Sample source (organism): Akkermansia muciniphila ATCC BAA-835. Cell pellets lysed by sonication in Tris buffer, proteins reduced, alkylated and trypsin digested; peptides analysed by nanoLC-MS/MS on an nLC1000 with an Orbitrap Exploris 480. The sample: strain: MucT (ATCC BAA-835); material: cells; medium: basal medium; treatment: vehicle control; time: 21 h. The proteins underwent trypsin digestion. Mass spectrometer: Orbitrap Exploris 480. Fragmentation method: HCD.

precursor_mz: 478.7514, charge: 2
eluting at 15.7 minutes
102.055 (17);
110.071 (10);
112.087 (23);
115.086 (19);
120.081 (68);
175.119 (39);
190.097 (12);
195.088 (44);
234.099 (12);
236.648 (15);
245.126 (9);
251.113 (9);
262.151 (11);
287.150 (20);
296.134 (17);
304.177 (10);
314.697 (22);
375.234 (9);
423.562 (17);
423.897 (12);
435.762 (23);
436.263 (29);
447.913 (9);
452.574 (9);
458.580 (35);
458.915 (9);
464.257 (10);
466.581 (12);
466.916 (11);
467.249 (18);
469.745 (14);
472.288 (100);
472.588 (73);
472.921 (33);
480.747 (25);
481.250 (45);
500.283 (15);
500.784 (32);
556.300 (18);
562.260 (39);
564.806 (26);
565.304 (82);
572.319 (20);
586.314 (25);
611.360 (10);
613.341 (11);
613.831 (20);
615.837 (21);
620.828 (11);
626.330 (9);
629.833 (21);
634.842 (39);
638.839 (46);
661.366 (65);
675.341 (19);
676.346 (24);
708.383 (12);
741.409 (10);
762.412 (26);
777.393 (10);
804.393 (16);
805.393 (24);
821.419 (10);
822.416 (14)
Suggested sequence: GHTPEFLR
Estimated confidence: 85%
Could also be: something unlisted (prob. 15%)
Modifications: none
Theoretical neutral mass: 955.4876 Da
Precursor mass error: +0.7 ppm
Intensity explained: 21%
Organism: Akkermansia muciniphila
Identified fragments: immonium E at 102.06, immonium H at 110.07, immonium R-NH3 at 112.09, immonium F at 120.08, y1 at 175.12, b2 at 195.09, b3 at 296.13, precursor-H2O^2 at 469.75, y5 at 661.37, y6 at 762.41
Probable co-eluting peptide: FREELERPLSR (3+), giving y2 at 262.15, b2 at 304.18, y3 at 375.23, y4 at 472.29, b4 at 562.26, b5 at 675.34